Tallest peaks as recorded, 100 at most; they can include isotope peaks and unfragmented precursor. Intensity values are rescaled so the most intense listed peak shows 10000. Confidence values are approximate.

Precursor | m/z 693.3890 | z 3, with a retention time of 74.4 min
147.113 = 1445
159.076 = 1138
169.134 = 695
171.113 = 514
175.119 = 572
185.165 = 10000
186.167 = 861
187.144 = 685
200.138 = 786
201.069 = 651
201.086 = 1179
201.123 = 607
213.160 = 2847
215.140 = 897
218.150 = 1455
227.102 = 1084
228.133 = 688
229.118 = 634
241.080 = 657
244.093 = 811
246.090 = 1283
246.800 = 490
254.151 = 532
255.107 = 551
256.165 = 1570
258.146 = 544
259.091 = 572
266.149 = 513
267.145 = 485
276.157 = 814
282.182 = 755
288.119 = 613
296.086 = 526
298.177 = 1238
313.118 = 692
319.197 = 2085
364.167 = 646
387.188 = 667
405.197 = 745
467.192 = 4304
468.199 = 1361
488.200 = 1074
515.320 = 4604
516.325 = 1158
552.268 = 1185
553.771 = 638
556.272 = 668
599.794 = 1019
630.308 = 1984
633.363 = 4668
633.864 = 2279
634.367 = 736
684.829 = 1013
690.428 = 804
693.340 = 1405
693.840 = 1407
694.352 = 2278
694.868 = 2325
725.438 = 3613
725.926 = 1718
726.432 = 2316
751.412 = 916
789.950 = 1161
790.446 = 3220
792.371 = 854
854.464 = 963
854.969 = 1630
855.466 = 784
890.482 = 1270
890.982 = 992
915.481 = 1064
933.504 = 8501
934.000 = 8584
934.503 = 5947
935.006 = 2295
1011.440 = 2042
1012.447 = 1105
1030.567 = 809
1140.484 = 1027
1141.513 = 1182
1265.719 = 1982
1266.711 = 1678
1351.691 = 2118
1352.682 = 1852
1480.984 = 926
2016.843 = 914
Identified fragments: 147.113 y1 +K; 218.150 y2 +A; 319.197 y3 +T; 515.320 y5 +PV; 1265.719 y12; 633.363 y12++; 789.950 y15++ +EAL; 854.464 y16++ +E; 933.504 y18++ +SA; 213.160 b2 +VI; 200.138 y2-H2O; 201.123 y2-NH3; 282.182 b3-H2O; 185.165 a2; 159.076 internal SA; 201.086 internal AE; 227.102 internal EP; 241.080 internal EE-H2O; 259.091 internal EE; 288.119 internal SAE; 298.177 internal PVT; 186.167 a2 13C; 516.325 y5 13C; 633.864 y12++ 13C; 634.367 y12++ 13C2; 854.969 y16++ 13C; 855.466 y16++ 13C2; 934.000 y18++ 13C; 934.503 y18++ 13C2; 935.006 y18++ 13C3; 1266.711 y12 13C
Best hit: VISAEEALPGRTEPIPVTAK (90%)
Formula: C92H156N24O30
Theoretical neutral mass: 2077.1419 Da
Mass error: +1.6 ppm
Matched intensity: 53%
Cleavages seen: 8 of 19
Protein: Mitochondrial peptide methionine sulfoxide reductase (Msra, Q9D6Y7)
Residues: 28-47

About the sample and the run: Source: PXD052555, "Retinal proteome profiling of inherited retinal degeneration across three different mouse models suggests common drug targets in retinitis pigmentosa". The sample was taken from Mus musculus. Conditions of this sample: material: retina; genotype: wild type; health: healthy; time: postnatal day 38; setting: dark rearing to postnatal day 28, then cyclic light rearing for 9 days; sex: female. Cleaved with trypsin. Peptides were fragmented with HCD and the spectra were recorded on Q Exactive.